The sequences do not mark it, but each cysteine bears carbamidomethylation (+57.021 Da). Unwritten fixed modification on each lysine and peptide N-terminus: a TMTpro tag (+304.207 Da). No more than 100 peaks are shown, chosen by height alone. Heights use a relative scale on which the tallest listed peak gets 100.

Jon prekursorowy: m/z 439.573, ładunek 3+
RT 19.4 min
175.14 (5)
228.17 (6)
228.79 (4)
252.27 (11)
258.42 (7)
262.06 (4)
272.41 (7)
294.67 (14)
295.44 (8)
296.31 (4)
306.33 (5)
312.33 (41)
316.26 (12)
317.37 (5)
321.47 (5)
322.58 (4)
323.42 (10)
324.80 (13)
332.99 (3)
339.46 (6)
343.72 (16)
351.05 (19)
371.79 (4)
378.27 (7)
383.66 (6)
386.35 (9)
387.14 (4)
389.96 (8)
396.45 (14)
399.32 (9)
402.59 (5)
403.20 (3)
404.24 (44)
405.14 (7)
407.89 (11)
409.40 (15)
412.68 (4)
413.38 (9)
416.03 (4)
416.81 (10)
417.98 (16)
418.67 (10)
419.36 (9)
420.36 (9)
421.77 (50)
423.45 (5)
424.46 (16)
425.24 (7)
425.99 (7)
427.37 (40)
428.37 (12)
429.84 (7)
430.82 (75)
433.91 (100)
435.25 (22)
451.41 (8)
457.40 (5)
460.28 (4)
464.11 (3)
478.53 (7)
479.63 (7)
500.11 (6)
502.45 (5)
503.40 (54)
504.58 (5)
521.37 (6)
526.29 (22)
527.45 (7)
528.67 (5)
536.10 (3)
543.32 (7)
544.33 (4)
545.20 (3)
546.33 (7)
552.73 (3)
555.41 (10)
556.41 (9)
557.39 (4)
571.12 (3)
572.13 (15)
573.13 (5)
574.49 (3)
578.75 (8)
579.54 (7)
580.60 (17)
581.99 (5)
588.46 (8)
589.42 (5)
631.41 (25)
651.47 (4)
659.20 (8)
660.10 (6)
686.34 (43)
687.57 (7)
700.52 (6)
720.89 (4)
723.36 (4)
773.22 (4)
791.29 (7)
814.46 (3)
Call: VVQCVDHR
P(correct): 0.99
Next best: -
Modified residues: only the fixed ones | Elemental formula: C49[13C]7H94N16[15N]2O16S | Calculated mass: 1315.6991 Da | Matched intensity: 40% | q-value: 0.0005 | Species: Homo sapiens | Stretches of unproven order: none
Ion assignments: 175.14 [y1], 312.33 [y2], 343.72 [y5(2+)], 396.45 [b4(2+)], 404.24 [b1], 405.14 [b1+i], 407.89 [y6(2+)], 427.37 [y3], 428.37 [y3+i], 433.91 [prec-18(3+)], 503.40 [b2 or b6(2+)], 526.29 [y4], 527.45 [y4+i], 572.13 [b7(2+)], 631.41 [b3], 686.34 [y5], 814.46 [y6]

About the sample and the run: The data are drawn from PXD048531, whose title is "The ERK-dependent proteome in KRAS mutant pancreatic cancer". The sample comes from Homo sapiens. Recorded for this sample: material: cultured cells; health: pancreatic ductal adenocarcinoma (KRAS mutant); extract: total peptides (global proteome); multiplexed conditions: SCH772984 1 uM vs vehicle (DMSO), 1 h and 24 h; fraction: 15. The protease used was trypsin. The mass spectrometer used was Orbitrap Fusion Lumos, with CID as the fragmentation method. Fragment tolerance: 0.5 m/z.